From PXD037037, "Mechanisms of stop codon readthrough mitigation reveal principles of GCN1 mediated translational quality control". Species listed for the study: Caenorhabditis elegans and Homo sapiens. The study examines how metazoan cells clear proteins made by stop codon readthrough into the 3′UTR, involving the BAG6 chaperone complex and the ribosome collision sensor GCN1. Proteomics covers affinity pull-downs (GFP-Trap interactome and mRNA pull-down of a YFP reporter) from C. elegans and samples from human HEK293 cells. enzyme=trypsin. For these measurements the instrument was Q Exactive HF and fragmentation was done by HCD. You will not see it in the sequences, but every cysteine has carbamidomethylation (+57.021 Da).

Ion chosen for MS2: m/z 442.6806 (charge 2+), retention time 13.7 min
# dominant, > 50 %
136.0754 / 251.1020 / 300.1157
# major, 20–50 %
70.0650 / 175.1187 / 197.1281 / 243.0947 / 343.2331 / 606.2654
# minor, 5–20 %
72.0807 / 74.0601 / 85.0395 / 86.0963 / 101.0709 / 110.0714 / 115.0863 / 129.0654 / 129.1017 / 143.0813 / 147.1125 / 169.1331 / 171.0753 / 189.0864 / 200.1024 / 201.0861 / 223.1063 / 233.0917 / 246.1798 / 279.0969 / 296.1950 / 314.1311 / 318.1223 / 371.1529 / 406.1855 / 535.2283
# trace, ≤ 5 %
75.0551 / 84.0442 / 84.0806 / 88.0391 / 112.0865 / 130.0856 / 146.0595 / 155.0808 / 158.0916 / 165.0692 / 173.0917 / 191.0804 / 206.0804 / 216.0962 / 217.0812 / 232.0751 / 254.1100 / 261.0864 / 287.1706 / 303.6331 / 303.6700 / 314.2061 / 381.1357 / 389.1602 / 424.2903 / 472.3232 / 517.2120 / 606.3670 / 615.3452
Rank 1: DYAEACR [95%]
Calculated mass: 883.3494 Da
Error: -3.1 ppm
Intensity explained: 39%
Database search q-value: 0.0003
Taxon: Homo sapiens
Neutral mass: 883.347 Da
Residues the ladder does not order: D1-Y2, A5-C6
Labelled peaks: {"y1 +R": 175.1187, "y3 +AC": 406.1855, "y4 +E": 535.2283, "y5 +A": 606.2654, "y5^2": 303.6331, "b2 +DY": 279.0969, "y1-NH3": 158.0916, "y2-NH3": 318.1223, "y3-NH3": 389.1602, "y4-H2O": 517.2120, "b2-H2O": 261.0864, "a1": 88.0391, "a2": 251.1020, "imm. E-H2O": 84.0442, "imm. R-NH3": 112.0865, "imm. Y": 136.0754}